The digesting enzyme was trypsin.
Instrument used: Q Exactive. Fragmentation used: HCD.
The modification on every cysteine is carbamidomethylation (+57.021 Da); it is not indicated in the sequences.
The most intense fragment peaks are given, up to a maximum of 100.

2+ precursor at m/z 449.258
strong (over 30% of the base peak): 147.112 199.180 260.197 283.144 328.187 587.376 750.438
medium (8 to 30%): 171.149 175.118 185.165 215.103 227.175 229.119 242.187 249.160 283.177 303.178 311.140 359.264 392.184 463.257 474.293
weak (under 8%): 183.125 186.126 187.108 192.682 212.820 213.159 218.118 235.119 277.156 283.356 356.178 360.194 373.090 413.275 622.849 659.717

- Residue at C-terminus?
  It is lysine (K).

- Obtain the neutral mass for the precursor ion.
  The m/z less the proton mass (1.00728), all multiplied by 2, is 896.501 Da.

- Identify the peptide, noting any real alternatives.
  FYLDVLK
Match probability: 99%

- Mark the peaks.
  283.144: a2 | 587.376: y5 | 147.112: y1 | 750.438: y6 | 328.187: int. LDV | 260.197: y2 | 359.264: y3 | 474.293: y4 | 392.184: int. YLD | 311.140: b2 | 242.187: y2-H2O | 215.103: int. DV | 229.119: int. LD | 249.160: int. YL-CO | 185.165: int. VL-CO | 277.156: int. YL | 187.108: int. DV-CO | 213.159: int. VL

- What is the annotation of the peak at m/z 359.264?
  The ion at m/z 359.264 is y3, corresponding to the last 3 residues (VLK), charge 1+.

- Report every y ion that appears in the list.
  y1, y2, y3, y4, y5 and y6.